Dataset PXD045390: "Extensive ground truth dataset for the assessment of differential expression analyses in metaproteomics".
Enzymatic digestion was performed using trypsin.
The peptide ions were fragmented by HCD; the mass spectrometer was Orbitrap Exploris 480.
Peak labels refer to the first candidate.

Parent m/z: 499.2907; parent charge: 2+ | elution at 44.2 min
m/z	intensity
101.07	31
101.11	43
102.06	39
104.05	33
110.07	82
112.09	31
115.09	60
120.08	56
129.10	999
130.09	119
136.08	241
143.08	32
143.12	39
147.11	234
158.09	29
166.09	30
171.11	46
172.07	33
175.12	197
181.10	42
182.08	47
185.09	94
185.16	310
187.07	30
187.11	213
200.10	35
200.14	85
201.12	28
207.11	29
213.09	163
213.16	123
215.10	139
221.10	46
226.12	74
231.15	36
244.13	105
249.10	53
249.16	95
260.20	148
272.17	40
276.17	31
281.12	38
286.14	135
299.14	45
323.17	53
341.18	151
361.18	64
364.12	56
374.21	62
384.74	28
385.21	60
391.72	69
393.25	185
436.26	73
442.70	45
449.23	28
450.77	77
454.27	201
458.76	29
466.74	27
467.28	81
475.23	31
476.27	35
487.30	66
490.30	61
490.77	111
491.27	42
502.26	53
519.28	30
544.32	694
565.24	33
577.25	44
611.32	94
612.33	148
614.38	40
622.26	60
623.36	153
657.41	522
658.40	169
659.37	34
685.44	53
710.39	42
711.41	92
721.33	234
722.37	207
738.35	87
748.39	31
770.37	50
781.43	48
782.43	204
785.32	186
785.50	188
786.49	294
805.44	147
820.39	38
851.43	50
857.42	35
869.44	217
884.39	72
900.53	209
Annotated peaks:
  175.12 y1 +R
  374.21 y3 +QA
  487.30 y4 +L
  544.32 y5 +G
  657.41 y6 +L
  785.50 y7 +K
  393.25 y7^2
  900.53 y8 +D
  450.77 y8^2
  213.09 b2 +PD
  341.18 b3 +K
  454.27 b4 +L
  158.09 y1-NH3
  384.74 y7-NH3^2
  323.17 b3-H2O
  436.26 b4-H2O
  185.09 a2
  101.07 immonium Q
  101.11 immonium K
  112.09 immonium R-NH3
Plausible peptides: {"PDKLGLQAR": 0.99}
Calculated mass: 996.5716 Da | Error: -4.8 ppm | Intensity explained: 29% | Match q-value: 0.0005 | Stretches of unproven order: Q7-A8